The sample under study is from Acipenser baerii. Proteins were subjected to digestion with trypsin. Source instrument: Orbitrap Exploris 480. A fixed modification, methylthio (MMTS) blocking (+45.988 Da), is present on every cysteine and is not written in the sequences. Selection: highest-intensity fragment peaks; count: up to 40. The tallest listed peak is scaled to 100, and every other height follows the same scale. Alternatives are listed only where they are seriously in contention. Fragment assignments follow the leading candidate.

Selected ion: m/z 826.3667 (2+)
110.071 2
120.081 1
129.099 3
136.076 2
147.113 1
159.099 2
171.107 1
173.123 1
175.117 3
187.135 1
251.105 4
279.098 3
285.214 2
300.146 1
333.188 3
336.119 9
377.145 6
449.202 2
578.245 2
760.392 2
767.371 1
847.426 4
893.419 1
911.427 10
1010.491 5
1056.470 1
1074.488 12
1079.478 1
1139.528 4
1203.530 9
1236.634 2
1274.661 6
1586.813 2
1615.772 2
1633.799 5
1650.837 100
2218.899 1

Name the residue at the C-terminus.
The residue is arginine (R).

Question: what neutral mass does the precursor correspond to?
Result 1650.719 Da; calc: (m/z − 1.00728) × 2.

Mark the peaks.
136.076: imm Y, 175.117: y1, 251.105: a2, 279.098: b2, 333.188: y3, 336.119: b3, 449.202: b4, 578.245: b5, 760.392: y8-CH4SO, 767.371: y7, 847.426: y9-CH4SO, 893.419: y9-H2O, 911.427: y9, 1010.491: y10-CH4SO, 1056.470: y10-H2O, 1074.488: y10, 1139.528: y11-CH4SO, 1203.530: y11

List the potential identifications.
  DYGLEYSGTM(ox)SVSAR [secure, 99%]

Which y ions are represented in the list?
y1, y3, y7, y9, y10 and y11.